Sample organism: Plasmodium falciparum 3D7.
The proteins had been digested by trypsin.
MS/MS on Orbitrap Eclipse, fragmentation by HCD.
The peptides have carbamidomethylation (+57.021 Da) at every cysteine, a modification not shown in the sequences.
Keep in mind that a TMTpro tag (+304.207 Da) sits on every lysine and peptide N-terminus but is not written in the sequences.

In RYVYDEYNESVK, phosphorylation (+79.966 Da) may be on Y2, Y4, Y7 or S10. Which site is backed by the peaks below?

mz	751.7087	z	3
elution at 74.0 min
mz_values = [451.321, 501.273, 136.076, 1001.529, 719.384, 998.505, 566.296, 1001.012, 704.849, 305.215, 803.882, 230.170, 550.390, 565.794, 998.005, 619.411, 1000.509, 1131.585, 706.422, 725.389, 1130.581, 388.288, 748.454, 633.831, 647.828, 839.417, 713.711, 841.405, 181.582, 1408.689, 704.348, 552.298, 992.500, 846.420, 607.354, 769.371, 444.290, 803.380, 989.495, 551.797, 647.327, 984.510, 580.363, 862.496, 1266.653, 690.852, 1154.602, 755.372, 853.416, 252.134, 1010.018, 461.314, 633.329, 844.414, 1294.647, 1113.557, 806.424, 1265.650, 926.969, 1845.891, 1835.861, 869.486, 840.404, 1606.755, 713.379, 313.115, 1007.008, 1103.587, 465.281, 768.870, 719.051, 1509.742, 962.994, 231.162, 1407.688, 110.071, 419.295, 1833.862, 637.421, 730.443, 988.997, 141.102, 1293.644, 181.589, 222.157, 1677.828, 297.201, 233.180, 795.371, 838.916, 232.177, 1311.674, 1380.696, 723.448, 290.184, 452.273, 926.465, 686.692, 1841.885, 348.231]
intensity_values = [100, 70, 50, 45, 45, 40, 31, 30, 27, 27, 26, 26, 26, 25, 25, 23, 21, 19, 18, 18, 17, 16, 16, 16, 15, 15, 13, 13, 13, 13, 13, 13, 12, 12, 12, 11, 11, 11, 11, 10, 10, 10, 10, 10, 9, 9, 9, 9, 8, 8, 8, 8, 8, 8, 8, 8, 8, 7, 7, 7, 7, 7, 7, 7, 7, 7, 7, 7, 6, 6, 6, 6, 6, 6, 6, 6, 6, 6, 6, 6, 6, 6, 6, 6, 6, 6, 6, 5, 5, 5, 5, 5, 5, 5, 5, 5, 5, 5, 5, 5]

Position of the modification: S10. Written out: RYVYDEYNES[Phospho]VK. Compatible with b7 2+ at 647.327, b8 2+ at 704.348 and b9 2+ at 768.870: S10. Not compatible: Y7. Supporting ion data: b5 2+ at 501.273, b6 2+ at 565.794 and b6 at 1130.581. Fit: S10, not Y4. When tested against b5 2+ at 501.273, b6 2+ at 565.794 and b6 at 1130.581, the placement at S10 holds and the placement at Y2 does not.

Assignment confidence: 99%
Matched peaks:
y1: 451.321
b5 2+: 501.273
imm Y: 136.076
b6 2+ 13C: 566.296
whole tag: 305.215
y2: 550.390
b6 2+: 565.794
y3-H3PO4: 619.411
b6 13C: 1131.585
b3-NH3: 706.422
b6: 1130.581
y4-H3PO4: 748.454
b7 2+ 13C: 647.828
b8 2+: 704.348
b2-NH3: 607.354
b9 2+ 13C: 769.371
b10-H3PO4 2+: 803.380
b7 2+: 647.327
b5-NH3: 984.510
y5-H3PO4: 862.496
a7 13C: 1266.653
y7-H3PO4: 1154.602
b1: 461.314
b7 13C: 1294.647
b6-NH3: 1113.557
a7: 1265.650
b4-NH3: 869.486
b9 2+: 768.870
precursor-H3PO4 3+: 719.051
b1 2+: 231.162
b8: 1407.688
b7: 1293.644
b3: 723.448